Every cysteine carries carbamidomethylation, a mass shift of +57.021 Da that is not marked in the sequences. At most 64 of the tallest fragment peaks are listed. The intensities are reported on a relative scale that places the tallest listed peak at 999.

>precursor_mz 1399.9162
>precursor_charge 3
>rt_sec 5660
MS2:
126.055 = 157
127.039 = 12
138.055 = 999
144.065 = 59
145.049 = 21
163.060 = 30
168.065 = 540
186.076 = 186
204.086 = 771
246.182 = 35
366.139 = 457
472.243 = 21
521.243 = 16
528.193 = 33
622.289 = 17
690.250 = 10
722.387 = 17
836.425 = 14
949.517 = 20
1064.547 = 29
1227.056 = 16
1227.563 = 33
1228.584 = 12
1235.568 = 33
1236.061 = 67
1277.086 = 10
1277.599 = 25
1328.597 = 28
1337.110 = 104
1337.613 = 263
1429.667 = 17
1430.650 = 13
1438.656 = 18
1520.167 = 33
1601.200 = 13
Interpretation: DGSIVIHNLDYSDNGTFTCDVK carrying about 1728 Da of N-glycan of unsettled composition
Conf.: 0.90
Assigned peaks:
ion	m/z
ox HexNAc fragment	138.06
ox HexNAc fragment	144.07
ox HexNAc-2H2O	168.07
ox HexNAc-H2O	186.08
ox HexNAc	204.09
y2	246.18
ox HexHexNAc	366.14
b5	472.24
y4	521.24
ox Hex2HexNAc	528.19
y5	622.29
b7	722.39
b8	836.43
b9	949.52
b10	1064.55
Y0²⁺	1235.57
Y0²⁺ 13C	1236.06
Y1²⁺	1337.11
Y1²⁺ 13C	1337.61
b13	1429.67
Y2²⁺	1438.66

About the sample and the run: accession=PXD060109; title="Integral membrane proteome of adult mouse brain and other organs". In terms of species, the sample is from Mus musculus. The sample: genotype: wild type; material: skeletal muscle; extract: integral membrane fraction (carbonate-extracted); time: adult. For digestion, trypsin was used.